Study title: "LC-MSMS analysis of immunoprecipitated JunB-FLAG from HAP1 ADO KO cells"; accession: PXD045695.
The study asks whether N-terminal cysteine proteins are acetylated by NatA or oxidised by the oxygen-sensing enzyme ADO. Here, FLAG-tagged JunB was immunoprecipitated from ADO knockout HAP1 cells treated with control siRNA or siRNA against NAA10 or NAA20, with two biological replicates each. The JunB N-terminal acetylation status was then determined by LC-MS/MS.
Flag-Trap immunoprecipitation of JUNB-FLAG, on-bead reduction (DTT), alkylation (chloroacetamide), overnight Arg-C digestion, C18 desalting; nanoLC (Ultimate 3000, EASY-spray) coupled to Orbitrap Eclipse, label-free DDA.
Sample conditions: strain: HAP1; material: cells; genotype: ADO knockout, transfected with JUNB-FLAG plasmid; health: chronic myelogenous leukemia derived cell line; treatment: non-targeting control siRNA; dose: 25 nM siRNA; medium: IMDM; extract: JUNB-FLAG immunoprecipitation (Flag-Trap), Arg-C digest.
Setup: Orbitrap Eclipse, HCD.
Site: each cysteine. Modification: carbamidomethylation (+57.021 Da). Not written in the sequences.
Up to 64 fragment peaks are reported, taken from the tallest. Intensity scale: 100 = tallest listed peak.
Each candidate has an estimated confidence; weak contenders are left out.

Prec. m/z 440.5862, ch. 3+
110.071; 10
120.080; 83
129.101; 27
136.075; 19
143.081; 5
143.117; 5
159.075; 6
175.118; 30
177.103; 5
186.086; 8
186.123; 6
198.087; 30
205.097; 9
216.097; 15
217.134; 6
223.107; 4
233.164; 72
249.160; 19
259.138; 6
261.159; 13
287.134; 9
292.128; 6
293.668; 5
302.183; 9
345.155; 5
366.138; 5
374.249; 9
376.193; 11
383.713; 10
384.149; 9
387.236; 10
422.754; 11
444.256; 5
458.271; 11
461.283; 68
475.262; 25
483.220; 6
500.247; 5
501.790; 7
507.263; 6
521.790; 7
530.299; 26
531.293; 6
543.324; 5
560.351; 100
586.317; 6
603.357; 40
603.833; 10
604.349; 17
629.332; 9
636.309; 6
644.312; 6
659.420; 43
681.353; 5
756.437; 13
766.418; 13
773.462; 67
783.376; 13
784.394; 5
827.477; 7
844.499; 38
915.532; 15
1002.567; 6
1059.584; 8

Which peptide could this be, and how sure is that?
LFGSAANVVSAKR
Estimated confidence: 99%
Could also be: nothing close

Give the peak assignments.
imm F at 120.080; int(AA) at 143.081; int(SA) at 159.075; y1 at 175.118; int(FG-CO) at 177.103; int(AN) at 186.086; int(GSA-H2O) at 198.087; int(FG) at 205.097; int(GSA) at 216.097; a2 at 233.164; b2 at 261.159; int(GSAA) at 287.134; int(FGS) at 292.128; y3 at 374.249; y7 2+ at 387.236; y8 2+ at 422.754; y4-NH3 at 444.256; y9 2+ at 458.271; y4 at 461.283; y10 2+ at 501.790; y11-NH3 2+ at 521.790; y11 2+ at 530.299; y5-NH3 at 543.324; y5 at 560.351; y12 2+ at 603.833; y6 at 659.420; y7-NH3 at 756.437; y7 at 773.462; y8-NH3 at 827.477; y8 at 844.499; y9 at 915.532; y10 at 1002.567; y11 at 1059.584

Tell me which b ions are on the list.
b2.

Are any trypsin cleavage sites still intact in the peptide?
1, C-terminal to K12.

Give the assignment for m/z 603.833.
Ion: y12 2+. m/z: 603.833. Corresponds to the last 12 residues (FGSAANVVSAKR), charge 2+.